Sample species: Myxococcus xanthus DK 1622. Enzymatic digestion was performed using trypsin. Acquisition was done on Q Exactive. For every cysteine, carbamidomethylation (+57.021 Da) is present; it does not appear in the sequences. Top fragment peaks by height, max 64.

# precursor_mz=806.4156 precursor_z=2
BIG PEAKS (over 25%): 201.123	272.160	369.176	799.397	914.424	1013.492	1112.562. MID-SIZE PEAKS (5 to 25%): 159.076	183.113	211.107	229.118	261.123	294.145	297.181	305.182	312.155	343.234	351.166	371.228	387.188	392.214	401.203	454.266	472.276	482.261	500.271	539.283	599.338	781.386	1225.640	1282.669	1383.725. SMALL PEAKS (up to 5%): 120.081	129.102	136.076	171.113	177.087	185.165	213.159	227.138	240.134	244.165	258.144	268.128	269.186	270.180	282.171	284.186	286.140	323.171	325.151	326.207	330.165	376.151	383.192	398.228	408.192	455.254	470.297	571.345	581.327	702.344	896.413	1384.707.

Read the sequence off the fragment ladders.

A precursor at m/z 806.4156 with charge 2+ means a neutral mass of 1610.817 Da.

The y ions, taken from the C-terminus, build up from water plus a proton (19.018):
y? 305.182: +286.164 = an unread stretch
y? 392.214: +87.032 = S
y? 539.283: +147.069 = F
y? 702.344: +163.061 = Y
y? 799.397: +97.053 = P
y? 914.424: +115.027 = D
y? 1013.492: +99.068 = V
y? 1112.562: +99.070 = V
y? 1225.640: +113.078 = L/I
y? 1282.669: +57.029 = G
y? 1383.725: +101.056 = T
Interval from the last y ion to the full peptide (MH+): 228.10 = a gap (could be D + L/I, or E + V, or M + P, or N + N, in either order)

For the b series, read from the N-terminus and start from a proton (1.007):
b2 229.118: +228.111 = a gap (could be D + L/I, or E + V, or M + P, in either order)
b3 330.165: +101.047 = T
b4 387.188: +57.023 = G
b5 500.271: +113.083 = L/I
b6 599.338: +99.067 = V

These steps get as far as [228.111 Da]TGLVVDPYFS[286.164 Da], leaving the gaps open. Any L could be I.

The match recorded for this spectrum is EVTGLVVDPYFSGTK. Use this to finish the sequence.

- EV: calculated 228.111, observed 228.111
- GTK: calculated 286.164, observed 286.164
Total: 1610.819 Da calculated, 1610.817 Da from the precursor.

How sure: very high, 99%
Fragment assignments:
120.081  imm F
129.102  y1-H2O
136.076  imm Y
159.076  int. TG
171.113  int. GL
185.165  int. LV-CO
201.123  a2
211.107  b2-H2O
213.159  int. LV
229.118  b2
240.134  int. VTG-H2O
258.144  int. VTG
261.123  int. PY
270.180  int. GLV
272.160  int. TGL
305.182  y3
312.155  b3-H2O
330.165  b3
369.176  b4-H2O
371.228  int. VTGL
376.151  int. DPY
387.188  b4
392.214  y4
408.192  int. PYF
472.276  a5
482.261  b5-H2O
500.271  b5
539.283  y5
571.345  a6
581.327  b6-H2O
599.338  b6
702.344  y6
781.386  y7-H2O
799.397  y7
896.413  y8-H2O
914.424  y8
1013.492  y9
1112.562  y10
1225.640  y11
1282.669  y12
1383.725  y13